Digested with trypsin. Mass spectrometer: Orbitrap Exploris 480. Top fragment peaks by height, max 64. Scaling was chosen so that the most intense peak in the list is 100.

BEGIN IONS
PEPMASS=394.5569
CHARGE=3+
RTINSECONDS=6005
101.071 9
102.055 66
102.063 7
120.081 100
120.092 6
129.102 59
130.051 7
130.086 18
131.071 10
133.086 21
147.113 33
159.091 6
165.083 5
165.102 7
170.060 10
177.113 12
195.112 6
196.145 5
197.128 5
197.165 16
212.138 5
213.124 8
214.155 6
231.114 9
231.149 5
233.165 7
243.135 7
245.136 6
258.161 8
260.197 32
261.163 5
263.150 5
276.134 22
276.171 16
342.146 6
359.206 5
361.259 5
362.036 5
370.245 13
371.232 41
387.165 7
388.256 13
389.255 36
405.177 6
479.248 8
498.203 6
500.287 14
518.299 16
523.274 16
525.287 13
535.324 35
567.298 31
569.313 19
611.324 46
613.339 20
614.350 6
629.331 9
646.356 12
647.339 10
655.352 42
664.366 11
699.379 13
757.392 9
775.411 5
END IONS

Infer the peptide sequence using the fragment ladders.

Neutral precursor mass: 1180.649 Da, from m/z 394.5569 at charge 3+.

y ions, from the C-terminus, starting at water plus a proton (19.018):
y1 147.113: +128.095 = K
y2 260.197: +113.084 = L/I
y3 388.256: +128.059 = Q
y4 535.324: +147.068 = F
y5 664.366: +129.042 = E
Delta (MH+ - last y): 517.29 = an unresolved gap

b series read N-terminus first; origin at a proton (1.007):
b2 276.171: +275.164 = a gap that may be F + K (this step gives no order)
b3 389.255: +113.084 = L/I
b4 518.299: +129.044 = E
b5 647.339: +129.040 = E

From these steps alone: [gap 275.164]LEEFQLK. L stands for leucine or isoleucine, which have the same mass.

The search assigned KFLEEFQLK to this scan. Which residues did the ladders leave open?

- KF: calculated 275.163, observed 275.164
Its calculated mass is 1180.649 Da, and the precursor gives 1180.649.

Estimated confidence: 0.99
Fragment annotation: 101.071 Q immonium; 102.055 E immonium; 120.081 F immonium; 129.102 y1-H2O; 130.086 y1-NH3; 147.113 y1; 243.135 int LE; 258.161 b2-H2O; 260.197 y2; 276.134 int FQ; 276.171 b2; 361.259 a3; 370.245 y3-H2O; 371.232 y3-NH3; 387.165 int EFQ-H2O; 388.256 y3; 389.255 b3; 405.177 int EFQ; 500.287 b4-H2O; 518.299 b4; 535.324 y4; 629.331 b5-H2O; 646.356 y5-H2O; 647.339 b5; 664.366 y5